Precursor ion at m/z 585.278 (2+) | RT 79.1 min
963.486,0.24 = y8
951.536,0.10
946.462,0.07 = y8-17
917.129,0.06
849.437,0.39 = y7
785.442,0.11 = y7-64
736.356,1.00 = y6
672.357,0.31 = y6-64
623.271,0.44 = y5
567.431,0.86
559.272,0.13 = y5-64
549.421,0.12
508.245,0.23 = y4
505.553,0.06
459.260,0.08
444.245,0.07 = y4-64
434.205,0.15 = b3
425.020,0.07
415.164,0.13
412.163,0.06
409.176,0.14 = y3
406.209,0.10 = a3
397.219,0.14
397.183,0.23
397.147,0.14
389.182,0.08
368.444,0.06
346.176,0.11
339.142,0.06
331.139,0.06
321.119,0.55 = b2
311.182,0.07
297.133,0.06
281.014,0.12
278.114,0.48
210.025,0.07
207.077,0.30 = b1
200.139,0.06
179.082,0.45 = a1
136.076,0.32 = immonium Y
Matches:
1. (carb)-YNILDVM(ox)DK: probable
Calculated monoisotopic mass: 1168.5434 Da
Matched intensity: 60%
Bonds covered: 6 of 8
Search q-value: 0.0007
Protein: Polyribonucleotide nucleotidyltransferase (pnp, Q3ZXV6)
Neutral mass: 1168.541 Da
Stretches of unproven order: M7-K9

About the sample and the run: The sample is from Dehalococcoides mccartyi CBDB1. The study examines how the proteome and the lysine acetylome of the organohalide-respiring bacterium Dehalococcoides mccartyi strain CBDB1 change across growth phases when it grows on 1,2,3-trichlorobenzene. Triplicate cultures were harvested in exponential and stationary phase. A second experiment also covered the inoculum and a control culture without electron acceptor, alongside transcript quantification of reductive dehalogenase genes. The sample: strain: CBDB1; material: cells; medium: carbonate-buffered synthetic medium with acetate, hydrogen and 1,2,3-trichlorobenzene. Protease used: trypsin.